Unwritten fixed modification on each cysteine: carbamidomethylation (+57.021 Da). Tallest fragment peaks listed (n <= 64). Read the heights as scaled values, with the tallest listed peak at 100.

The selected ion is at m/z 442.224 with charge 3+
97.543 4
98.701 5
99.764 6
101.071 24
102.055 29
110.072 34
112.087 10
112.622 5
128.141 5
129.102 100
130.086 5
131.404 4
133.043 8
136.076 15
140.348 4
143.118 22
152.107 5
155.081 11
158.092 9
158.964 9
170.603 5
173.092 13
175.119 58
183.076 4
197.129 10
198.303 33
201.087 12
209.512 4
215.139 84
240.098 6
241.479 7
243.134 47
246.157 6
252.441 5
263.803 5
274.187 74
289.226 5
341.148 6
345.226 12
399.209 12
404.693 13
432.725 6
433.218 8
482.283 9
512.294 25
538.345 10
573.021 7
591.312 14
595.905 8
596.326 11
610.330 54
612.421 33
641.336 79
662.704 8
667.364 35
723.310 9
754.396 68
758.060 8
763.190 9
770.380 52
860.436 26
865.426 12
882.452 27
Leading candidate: LEAEQSANHVAR (confident)
Modifications: none
Theoretical neutral mass: 1323.6531 Da
Share of listed intensity explained: 39%
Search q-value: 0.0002
Protein match: Dynactin subunit 1 (A0A3Q0KPL2)
Position in protein: 700-711
Measured neutral mass: 1323.650 Da
Order taken from the database: L1-E2, A3-E4
Peak labels: 101.071 is immonium Q, 102.055 is immonium E, 110.072 is immonium H, 112.087 is immonium R-17, 158.092 is y(1)-17, 175.119 is y(1), 215.139 is a(2), 243.134 is b(2), 246.157 is y(2), 345.226 is y(3), 432.725 is y(8)-18^2+, 433.218 is y(8)-17^2+, 482.283 is y(4), 596.326 is y(5), 667.364 is y(6), 754.396 is y(7), 865.426 is y(8)-17, 882.452 is y(8)

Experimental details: organism=Schistosoma mansoni. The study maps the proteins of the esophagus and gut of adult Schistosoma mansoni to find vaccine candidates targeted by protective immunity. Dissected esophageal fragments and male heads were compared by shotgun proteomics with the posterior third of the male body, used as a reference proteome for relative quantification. Recorded for this sample: material: esophageal fragment; time: adult, 45 days after mouse infection. Digestion protease: trypsin.